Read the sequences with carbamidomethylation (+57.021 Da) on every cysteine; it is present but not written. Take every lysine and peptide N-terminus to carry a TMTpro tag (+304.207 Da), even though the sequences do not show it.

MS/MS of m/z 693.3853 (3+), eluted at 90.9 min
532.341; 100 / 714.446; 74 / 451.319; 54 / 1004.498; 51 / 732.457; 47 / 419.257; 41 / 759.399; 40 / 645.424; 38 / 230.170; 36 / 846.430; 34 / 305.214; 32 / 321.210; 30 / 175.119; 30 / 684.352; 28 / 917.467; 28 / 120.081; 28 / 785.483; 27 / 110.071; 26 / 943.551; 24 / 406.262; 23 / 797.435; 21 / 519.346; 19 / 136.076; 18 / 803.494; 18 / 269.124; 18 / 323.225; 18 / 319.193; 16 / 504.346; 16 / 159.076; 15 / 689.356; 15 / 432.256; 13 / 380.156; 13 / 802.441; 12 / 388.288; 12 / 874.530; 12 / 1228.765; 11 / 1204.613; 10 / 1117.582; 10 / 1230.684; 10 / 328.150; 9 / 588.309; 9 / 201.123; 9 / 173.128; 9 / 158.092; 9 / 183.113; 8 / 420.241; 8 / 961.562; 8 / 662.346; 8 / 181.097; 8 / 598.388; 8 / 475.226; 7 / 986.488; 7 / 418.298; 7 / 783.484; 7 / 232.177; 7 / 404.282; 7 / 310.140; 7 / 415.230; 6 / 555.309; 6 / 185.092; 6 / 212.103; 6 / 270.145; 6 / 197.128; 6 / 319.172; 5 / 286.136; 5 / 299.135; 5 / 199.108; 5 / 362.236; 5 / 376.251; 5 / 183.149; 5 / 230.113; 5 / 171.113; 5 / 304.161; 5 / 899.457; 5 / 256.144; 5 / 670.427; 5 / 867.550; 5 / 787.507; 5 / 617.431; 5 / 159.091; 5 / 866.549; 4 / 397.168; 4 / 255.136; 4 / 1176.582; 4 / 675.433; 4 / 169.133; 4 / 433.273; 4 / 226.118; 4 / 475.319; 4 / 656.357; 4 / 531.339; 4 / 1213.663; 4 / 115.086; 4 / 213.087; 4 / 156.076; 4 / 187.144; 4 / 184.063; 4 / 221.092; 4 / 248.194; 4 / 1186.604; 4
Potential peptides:
1. NIISAASLSASPTELGSR, 99%
PTMs: only the fixed ones
Molecular formula: C82[13C]7H153N23[15N]2O31
Calculated monoisotopic mass: 2077.1340 Da
Precursor mass error: +0.0 ppm
Backbone bonds with an ion: 15 of 17
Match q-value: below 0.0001
Protein's organism: Mus musculus
Precursor neutral mass: 2077.134 Da
Order taken from the database: T13-E14, G16-S17
Fragment assignments: 158.092 [y1-NH3]; 159.076 [internal SA]; 171.113 [internal LG]; 173.128 [internal IS-CO]; 175.119 [y1]; 181.097 [internal PT-H2O]; 183.113 [internal IS-H2O]; 185.092 [internal SP]; 199.108 [internal PT]; 201.123 [internal IS]; 212.103 [internal SAA-H2O]; 230.113 [internal SAA]; 305.214 [whole tag]; 310.140 [internal PTE-H2O]; 319.172 [y3]; 328.150 [internal PTE]; 415.230 [y4-NH3]; 419.257 [b1]; 432.256 [y4]; 504.346 [a2]; 532.341 [b2]; 617.431 [a3]; 645.424 [b3]; 662.346 [y6]; 714.446 [b4-H2O]; 732.457 [b4]; 759.399 [y7]; 785.483 [b5-H2O]; 803.494 [b5]; 846.430 [y8]; 874.530 [b6]; 899.457 [y9-H2O]; 917.467 [y9]; 943.551 [b7-H2O]; 961.562 [b7]; 986.488 [y10-H2O]; 1004.498 [y10]; 1117.582 [y11]; 1186.604 [y12-H2O]; 1204.613 [y12]

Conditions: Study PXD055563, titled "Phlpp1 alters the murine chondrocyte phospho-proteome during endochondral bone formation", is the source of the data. The sample was obtained from Mus musculus. Sample conditions: material: chondrocytes; extract: total protein (unenriched); fraction: 09. Proteolysis was carried out with trypsin. The data come from Orbitrap Fusion Lumos.